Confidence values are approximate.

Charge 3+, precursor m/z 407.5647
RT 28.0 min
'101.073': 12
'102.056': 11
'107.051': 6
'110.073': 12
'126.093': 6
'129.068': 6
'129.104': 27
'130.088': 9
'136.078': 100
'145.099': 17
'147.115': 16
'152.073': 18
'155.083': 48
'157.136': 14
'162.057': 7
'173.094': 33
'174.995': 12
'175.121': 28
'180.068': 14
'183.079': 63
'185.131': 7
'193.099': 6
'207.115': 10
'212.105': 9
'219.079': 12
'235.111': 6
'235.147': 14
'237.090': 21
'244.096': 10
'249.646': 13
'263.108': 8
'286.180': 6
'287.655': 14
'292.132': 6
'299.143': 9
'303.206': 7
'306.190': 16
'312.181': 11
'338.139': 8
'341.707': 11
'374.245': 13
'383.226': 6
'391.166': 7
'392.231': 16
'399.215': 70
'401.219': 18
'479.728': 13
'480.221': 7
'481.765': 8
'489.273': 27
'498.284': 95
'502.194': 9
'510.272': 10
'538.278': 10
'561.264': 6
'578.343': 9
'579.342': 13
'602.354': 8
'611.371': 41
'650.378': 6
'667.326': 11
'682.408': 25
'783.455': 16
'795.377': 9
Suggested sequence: YKQQAIDAGVK
Probability correct: 99%
Mods: none; Molecular formula: C54H89N15O17; Precursor mass error: +13.2 ppm; Cleavages seen: 5 of 10; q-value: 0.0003; From protein: Universal stress protein (KII88_08655, A0AB35G1F1); Location: 74-84; Residues the ladder does not order: Y1-A5, G9-V10
Explained peaks: imm. Q 101.07, y(1)-H2O 129.10, y(1)-NH3 130.09, imm. Y 136.08, y(1) 147.12, internal-DAG 244.10, y(3)-NH3 286.18, y(3) 303.21, y(4) 374.25, a(3) 392.23, y(5) 489.27, y(6) 602.35

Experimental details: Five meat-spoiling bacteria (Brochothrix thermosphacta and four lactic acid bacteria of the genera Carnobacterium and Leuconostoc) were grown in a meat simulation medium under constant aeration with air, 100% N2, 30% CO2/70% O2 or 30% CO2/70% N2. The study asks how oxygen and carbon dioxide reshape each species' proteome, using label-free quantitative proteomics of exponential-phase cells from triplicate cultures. Sample details: material: bacterial cells; medium: meat simulation medium; time: exponential growth phase. The peptides come from proteins digested with trypsin. Fragment spectra were generated by HCD and measured on Q Exactive HF-X.